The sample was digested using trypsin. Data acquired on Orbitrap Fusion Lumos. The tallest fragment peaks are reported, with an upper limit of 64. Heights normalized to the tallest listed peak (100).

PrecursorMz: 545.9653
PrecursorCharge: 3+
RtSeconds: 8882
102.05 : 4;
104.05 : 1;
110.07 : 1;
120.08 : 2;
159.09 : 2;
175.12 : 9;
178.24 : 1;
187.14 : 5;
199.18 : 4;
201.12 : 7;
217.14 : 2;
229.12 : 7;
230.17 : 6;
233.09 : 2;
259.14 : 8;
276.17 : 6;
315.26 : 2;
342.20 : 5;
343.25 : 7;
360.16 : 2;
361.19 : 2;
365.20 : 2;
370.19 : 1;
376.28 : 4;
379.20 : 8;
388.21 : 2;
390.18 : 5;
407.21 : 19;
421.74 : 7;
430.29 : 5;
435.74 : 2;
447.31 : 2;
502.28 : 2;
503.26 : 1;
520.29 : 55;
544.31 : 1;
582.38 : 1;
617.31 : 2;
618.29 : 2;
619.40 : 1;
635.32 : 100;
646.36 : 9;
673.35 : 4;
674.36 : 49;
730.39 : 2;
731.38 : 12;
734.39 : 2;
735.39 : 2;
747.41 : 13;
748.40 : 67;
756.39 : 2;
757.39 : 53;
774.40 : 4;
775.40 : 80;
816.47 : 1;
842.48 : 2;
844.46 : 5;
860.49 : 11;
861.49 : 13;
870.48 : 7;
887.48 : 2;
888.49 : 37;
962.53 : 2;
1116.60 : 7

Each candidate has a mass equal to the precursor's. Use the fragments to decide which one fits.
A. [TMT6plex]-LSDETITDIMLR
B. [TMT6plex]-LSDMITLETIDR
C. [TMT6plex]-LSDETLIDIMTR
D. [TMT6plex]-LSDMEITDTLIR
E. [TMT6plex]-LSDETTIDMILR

Option C.

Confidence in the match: 99%
Assignments: immonium E at 102.05, immonium M at 104.05, y1+ at 175.12, internal ID-CO at 201.12, internal ID at 229.12, cleaved tag at 230.17, internal MT at 233.09, y2-NH3+ at 259.14, y2+ at 276.17, a1+ at 315.26, internal LID at 342.20, b1+ at 343.25, internal DIM at 360.16, y3-NH3+ at 390.18, y3+ at 407.21, b2+ at 430.29, y4-H2O+ at 502.28, y4-NH3+ at 503.26, y4+ at 520.29, y5-H2O+ at 617.31, y5-NH3+ at 618.29, y5+ at 635.32, a4+ at 646.36, b4+ at 674.36, y6-H2O+ at 730.39, y6-NH3+ at 731.38, a5+ at 747.41, y6+ at 748.40, b5-H2O+ at 757.39, b5+ at 775.40, y7-NH3+ at 844.46, a6+ at 860.49, y7+ at 861.49, b6-H2O+ at 870.48, b6+ at 888.49, y8+ at 962.53, b8+ at 1116.60